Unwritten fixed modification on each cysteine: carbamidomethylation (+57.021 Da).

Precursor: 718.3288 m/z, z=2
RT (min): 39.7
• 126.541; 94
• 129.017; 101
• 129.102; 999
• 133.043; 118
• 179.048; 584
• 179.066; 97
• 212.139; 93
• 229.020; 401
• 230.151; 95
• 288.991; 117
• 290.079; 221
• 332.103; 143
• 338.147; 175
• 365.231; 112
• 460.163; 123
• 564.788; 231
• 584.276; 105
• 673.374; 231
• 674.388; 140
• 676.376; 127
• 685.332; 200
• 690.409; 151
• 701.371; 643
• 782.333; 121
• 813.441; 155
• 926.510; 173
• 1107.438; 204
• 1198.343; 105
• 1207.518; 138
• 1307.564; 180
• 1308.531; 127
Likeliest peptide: KTVFAEHISDEC - high
PTMs: only the fixed ones
Precursor error: -1.3 ppm
Matched intensity: 36%
Backbone bonds with an ion: 8 of 11
Observed mass: 1434.643 Da
Order not fixed by the main ion series: F4-E6, S9-D10
Ions assigned:
- 133.043: C(cam) immonium
- 179.048: y1
- 212.139: b2-H2O
- 230.151: b2
- 290.079: y2-H2O
- 338.147: internal AEH
- 564.788: b10++
- 676.376: b6
- 813.441: b7
- 926.510: b8
- 1107.438: y9
- 1307.564: y11

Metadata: Taxonomy: Homo sapiens. Sample details: material: frontal cortex; clinical group: Alzheimer's disease. Enzyme: Lys-N. Setup: Orbitrap Eclipse, HCD.